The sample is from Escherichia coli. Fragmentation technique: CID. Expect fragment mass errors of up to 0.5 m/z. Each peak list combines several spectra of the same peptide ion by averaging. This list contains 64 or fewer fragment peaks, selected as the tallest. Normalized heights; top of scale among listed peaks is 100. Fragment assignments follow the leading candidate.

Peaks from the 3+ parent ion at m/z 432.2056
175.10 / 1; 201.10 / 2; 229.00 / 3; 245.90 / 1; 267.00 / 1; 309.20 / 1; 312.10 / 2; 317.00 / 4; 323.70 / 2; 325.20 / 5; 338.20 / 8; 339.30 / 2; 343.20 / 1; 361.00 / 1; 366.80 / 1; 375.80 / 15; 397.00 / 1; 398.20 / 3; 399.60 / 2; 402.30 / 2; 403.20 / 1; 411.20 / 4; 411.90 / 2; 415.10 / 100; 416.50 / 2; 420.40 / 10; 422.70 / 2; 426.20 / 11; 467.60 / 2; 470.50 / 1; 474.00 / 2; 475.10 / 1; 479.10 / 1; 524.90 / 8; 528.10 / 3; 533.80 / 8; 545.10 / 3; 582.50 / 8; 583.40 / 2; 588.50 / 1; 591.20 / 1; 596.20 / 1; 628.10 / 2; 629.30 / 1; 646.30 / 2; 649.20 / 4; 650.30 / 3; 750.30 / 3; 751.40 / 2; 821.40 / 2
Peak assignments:
323.70 → y5^2
533.80 → y9^2
229.00 → b2
415.10 → b4
649.20 → b6
325.20 → b6^2
750.30 → b7
375.80 → b7^2
524.90 → y9-H2O^2
582.50 → y10-NH3^2
426.20 → parent-H2O^3
Candidate sequences:
1. NNGEFSTQEIR	0.99
Bond coverage: 4 of 10
Source protein: Outer membrane porin G (ompG, P76045)
Stretches of unproven order: G3-E4, F5-S6, Q8-R11